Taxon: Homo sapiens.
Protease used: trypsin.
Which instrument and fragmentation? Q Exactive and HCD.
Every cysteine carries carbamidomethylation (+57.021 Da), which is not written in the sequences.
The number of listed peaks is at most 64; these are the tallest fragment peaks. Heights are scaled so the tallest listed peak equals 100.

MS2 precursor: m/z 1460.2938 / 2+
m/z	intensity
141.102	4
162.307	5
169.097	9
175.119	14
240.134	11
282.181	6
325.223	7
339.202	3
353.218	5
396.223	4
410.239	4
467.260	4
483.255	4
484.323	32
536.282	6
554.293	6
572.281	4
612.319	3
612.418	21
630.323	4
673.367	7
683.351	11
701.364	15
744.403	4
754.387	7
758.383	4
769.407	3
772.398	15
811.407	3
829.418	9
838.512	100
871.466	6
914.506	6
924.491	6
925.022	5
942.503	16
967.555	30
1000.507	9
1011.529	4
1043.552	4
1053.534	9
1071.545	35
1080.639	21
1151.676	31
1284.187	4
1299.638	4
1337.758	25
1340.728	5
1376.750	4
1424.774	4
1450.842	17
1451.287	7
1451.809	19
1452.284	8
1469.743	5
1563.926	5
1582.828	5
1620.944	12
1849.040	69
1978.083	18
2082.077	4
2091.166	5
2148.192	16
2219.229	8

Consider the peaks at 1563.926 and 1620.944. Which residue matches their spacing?
They sit 57.018 apart, and that matches glycine (G) (residue mass 57.021).

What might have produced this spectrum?
APALGGSFAGLEPMGLLWALEPEKPLVR
Certainty: secure

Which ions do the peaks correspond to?
- 175.119: y_1
- 484.323: y_4
- 612.418: y_5
- 838.512: y_7
- 967.555: y_8
- 1080.639: y_9
- 1151.676: y_10
- 1337.758: y_11
- 1450.842: y_12
- 1563.926: y_13
- 1620.944: y_14
- 1849.040: y_16
- 925.022: y_16++
- 1978.083: y_17
- 2091.166: y_18
- 2148.192: y_19
- 2219.229: y_20
- 1284.187: y_24++
- 1340.728: y_25++
- 1424.774: y_27++
- 169.097: b_2
- 240.134: b_3
- 353.218: b_4
- 410.239: b_5
- 467.260: b_6
- 554.293: b_7
- 701.364: b_8
- 772.398: b_9
- 829.418: b_10
- 942.503: b_11
- 1071.545: b_12
- 1299.638: b_14
- 1469.743: b_16
- 1582.828: b_17
- 2082.077: b_21
- 536.282: b_7-H2O
- 683.351: b_8-H2O
- 754.387: b_9-H2O
- 811.407: b_10-H2O
- 924.491: b_11-H2O
- 1053.534: b_12-H2O
- 141.102: a_2
- 325.223: a_4
- 673.367: a_8
- 744.403: a_9
- 914.506: a_11
- 1043.552: a_12
- 1451.287: precursor-H2O++
- 282.181: PAL internal
- 339.202: PALG internal
- 396.223: PALGG internal
- 483.255: PALGGS internal

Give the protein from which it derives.
Acyl-coenzyme A thioesterase 1 (ACOT1, Q86TX2), residues 65 to 92 (shared; other genes: 1).

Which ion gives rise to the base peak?
For m/z 838.512, the assignment is y_7: the last 7 residues (PEKPLVR), charge 1+.